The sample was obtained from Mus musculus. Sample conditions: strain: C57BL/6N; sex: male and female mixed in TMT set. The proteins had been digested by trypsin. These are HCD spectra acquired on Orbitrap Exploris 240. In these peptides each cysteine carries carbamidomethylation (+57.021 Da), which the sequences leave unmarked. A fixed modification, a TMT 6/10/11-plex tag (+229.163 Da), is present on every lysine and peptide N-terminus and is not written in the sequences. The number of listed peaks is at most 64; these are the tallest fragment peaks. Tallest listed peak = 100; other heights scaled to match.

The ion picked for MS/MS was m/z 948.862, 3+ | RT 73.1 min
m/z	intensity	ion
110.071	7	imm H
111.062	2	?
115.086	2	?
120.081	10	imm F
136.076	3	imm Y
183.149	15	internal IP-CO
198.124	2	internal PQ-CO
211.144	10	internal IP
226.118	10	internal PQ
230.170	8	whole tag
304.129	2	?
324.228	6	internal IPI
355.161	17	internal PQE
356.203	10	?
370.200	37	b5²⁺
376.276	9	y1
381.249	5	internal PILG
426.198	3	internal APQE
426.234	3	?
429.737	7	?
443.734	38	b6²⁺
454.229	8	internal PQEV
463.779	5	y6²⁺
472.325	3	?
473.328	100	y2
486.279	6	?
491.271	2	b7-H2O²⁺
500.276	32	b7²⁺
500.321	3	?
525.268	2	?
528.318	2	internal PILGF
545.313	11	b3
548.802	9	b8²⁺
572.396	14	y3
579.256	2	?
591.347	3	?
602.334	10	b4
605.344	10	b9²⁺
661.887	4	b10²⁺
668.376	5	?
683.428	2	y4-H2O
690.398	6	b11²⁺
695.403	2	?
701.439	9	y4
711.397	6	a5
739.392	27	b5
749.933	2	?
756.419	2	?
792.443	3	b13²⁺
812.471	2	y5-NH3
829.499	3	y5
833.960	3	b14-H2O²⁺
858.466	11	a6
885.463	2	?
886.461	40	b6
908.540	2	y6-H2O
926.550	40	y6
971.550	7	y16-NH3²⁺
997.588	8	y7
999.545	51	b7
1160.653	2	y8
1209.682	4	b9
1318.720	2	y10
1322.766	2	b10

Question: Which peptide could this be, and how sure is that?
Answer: LSDGHFIPILGFGTYAPQEVPK (confidence 0.99)

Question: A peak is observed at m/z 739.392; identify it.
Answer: m/z 739.392 represents b5, namely the first 5 residues (LSDGH), charge 1+.

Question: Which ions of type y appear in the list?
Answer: y1, y2, y3, y4, y5, y6, y7, y8 and y10.

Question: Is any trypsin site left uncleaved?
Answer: None were missed.

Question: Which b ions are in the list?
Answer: b3, b4, b5, b6, b7, b8, b9, b10, b11 and b13.